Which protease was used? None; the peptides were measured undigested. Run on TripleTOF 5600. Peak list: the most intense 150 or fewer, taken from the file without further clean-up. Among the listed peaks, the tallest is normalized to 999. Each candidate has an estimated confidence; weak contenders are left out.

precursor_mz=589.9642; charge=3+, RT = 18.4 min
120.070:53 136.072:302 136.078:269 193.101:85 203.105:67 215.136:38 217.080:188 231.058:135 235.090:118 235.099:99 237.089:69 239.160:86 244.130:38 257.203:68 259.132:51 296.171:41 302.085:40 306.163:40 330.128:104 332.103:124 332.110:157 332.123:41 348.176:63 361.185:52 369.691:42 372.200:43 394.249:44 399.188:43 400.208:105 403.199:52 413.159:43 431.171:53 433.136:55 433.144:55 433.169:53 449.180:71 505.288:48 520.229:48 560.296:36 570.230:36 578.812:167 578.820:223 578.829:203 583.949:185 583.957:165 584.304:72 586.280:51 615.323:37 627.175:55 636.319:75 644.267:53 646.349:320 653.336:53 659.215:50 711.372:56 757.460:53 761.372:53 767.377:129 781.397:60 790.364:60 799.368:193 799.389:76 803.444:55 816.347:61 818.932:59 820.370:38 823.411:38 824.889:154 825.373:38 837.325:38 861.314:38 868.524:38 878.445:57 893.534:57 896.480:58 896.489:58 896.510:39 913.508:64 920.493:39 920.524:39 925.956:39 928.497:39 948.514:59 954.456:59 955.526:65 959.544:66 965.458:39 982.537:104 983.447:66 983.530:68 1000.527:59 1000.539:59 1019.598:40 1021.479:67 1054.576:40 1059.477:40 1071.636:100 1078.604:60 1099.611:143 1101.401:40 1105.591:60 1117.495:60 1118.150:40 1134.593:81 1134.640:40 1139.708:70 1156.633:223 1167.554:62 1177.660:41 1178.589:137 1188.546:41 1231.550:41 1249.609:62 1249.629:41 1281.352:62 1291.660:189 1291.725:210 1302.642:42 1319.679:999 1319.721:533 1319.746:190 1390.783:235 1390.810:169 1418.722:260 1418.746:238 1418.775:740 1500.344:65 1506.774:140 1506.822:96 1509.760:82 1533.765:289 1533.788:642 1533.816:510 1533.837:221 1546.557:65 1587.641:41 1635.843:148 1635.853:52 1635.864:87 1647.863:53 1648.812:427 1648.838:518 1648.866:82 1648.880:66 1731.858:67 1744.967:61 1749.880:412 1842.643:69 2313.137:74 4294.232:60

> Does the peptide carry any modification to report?
Nope.

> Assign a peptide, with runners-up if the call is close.
GRGEPRFISVGYVDDT
Match confidence: 99%

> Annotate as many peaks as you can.
b3++: 136.08
y2-H2O: 217.08
y2: 235.09
SVG internal: 244.13
VDD internal: 330.13
y3-H2O: 332.11
a4: 372.20
b4: 400.21
y4-H2O: 431.17
y4: 449.18
b11++: 578.81
precursor-H2O+++: 583.96
precursor-NH3+++: 584.30
y11++: 636.32
b6: 653.34
b14++: 767.38
b15++: 824.89
y8-H2O: 837.33
b8-NH3: 896.48
b8: 913.51
b9-H2O: 982.54
b9-H2O M+1: 983.53
b9: 1000.53
b10: 1099.61
b11: 1156.63
b12-NH3: 1302.64
b12: 1319.68
b13: 1418.75
b14: 1533.79
b15: 1648.81

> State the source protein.
HLA class I histocompatibility antigen, B alpha chain (HLA-B, P01889), residues 40 to 55 (shared; other genes: 2).

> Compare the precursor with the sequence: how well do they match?
From the calculated m/z, 589.9602, an error of +6.8 ppm follows.